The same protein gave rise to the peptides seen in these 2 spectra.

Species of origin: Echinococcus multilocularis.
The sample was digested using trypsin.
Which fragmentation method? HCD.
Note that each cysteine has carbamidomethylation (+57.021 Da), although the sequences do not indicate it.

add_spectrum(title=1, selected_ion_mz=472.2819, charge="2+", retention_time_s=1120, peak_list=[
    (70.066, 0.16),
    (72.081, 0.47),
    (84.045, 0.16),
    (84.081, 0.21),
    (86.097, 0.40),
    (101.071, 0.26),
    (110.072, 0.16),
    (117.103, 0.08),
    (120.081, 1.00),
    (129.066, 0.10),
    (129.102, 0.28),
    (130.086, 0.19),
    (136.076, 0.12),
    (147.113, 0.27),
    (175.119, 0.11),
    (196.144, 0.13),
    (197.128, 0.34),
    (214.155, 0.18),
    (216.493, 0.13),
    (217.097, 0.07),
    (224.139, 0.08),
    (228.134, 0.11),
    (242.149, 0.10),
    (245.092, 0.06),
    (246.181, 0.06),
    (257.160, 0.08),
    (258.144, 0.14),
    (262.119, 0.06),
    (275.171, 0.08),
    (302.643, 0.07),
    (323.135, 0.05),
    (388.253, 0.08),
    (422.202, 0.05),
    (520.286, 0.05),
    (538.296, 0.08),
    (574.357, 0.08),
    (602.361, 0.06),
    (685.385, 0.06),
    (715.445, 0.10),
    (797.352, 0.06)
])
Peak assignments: 147.11 is y1; 275.17 is y2; 388.25 is y3; 574.36 is y5; 242.15 is b2; 129.10 is y1-H2O; 130.09 is y1-NH3; 257.16 is y2-H2O; 258.14 is y2-NH3; 685.39 is y6-NH3; 224.14 is b2-H2O; 538.30 is b5-H2O; 101.07 is a1; 214.16 is a2; 72.08 is imm. V; 84.05 is imm. Q-NH3; 84.08 is imm. K-NH3; 86.10 is imm. L/I
Top candidate: QIQSVIQK (prob. 99%)

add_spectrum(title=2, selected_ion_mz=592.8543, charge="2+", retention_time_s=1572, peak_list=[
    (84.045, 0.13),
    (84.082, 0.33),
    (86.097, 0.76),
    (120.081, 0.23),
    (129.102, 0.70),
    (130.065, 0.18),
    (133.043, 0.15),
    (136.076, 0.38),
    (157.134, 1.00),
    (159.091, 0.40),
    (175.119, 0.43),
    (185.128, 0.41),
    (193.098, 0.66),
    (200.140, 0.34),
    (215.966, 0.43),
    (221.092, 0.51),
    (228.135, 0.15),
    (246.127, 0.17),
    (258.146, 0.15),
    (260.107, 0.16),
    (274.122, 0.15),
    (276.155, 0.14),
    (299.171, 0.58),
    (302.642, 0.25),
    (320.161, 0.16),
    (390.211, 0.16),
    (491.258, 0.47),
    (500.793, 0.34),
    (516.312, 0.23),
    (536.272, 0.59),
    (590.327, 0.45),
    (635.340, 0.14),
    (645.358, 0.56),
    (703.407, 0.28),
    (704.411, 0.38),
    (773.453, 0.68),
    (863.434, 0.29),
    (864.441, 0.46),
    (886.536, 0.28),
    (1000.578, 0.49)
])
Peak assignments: 175.12 is y1; 516.31 is y4; 645.36 is y5; 773.45 is y6; 886.54 is y7; 1000.58 is y8; 500.79 is y8²⁺; 185.13 is b2; 299.17 is b3; 157.13 is a2; 84.05 is imm. E-H2O; 84.08 is imm. K-NH3; 86.10 is imm. L/I
Top candidate: AINLKEELVR (prob. 99%)
Further peaks fit a co-eluting peptide: GYVCLVTGASR (2+), giving 221.09 is b2; 320.16 is b3; 390.21 is y4; 491.26 is y5; 590.33 is y6; 703.41 is y7

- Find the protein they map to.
  RNA helicase (EmuJ_000150000, A0A087VZF6).

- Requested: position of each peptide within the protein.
  QIQSVIQK (117-124), AINLKEELVR (286-295).

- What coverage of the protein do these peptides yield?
  The coverage comes to 18 of 407 residues, or 4%.